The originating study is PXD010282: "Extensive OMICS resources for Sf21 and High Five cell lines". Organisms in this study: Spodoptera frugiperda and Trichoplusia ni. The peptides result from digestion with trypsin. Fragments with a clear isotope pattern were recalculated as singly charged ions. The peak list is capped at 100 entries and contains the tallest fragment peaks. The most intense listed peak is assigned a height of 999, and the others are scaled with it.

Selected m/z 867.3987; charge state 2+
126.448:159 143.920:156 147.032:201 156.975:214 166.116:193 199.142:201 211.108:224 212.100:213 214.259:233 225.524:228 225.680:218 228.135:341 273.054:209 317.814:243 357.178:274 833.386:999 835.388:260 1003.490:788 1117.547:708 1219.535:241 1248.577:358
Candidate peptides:
1) LNEEMNGLEAGQWSR (90%)
Monoisotopic mass: 1732.7839 Da
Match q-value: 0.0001
Order taken from the database: L1-N2, G7-L8, E9-R15
Matched peaks: 211.108 [b2-NH3]; 228.135 [b2]; 357.178 [b3]; 833.386 [y7]; 1003.490 [y9]; 1117.547 [y10]; 1248.577 [y11]